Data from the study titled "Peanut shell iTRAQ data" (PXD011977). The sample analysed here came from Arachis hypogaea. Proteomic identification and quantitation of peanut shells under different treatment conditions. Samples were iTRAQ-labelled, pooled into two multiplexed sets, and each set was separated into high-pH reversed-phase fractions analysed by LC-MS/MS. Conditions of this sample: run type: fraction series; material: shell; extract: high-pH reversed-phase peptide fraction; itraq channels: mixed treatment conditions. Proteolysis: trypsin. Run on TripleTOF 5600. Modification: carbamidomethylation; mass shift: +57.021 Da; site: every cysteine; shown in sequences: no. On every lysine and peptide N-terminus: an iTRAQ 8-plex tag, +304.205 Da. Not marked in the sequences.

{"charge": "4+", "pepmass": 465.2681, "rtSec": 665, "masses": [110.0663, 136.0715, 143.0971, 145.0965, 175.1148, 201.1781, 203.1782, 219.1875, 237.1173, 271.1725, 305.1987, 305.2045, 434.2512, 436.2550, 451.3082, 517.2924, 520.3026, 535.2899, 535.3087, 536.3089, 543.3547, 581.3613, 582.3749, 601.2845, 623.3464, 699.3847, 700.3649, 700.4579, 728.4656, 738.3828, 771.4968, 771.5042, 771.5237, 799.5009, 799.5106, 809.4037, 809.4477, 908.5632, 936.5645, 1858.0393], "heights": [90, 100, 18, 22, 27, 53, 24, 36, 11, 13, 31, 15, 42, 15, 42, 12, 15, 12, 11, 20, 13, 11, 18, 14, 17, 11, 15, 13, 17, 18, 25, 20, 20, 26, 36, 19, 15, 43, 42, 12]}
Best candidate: VRPAAHLADATYIR (confidence 99%)
PTMs: only the fixed ones
Formula: C76[13C]7H136N25[15N]O22
Calculated mass: 1857.0528 Da
Mass error: -5.1 ppm
Cleavages seen: 7 of 13
Order not shown by the fragments: V1-A4, T11-R14
Fragment assignments:
* 623.3464 = y5+
* 738.3828 = y6+
* 809.4037 = y7+
* 728.4656 = b4+
* 799.5106 = b5+
* 936.5645 = b6+
* 436.2550 = b10+++
* 271.1725 = y2-NH3+
* 535.2899 = y4-NH3+
* 543.3547 = b2-NH3+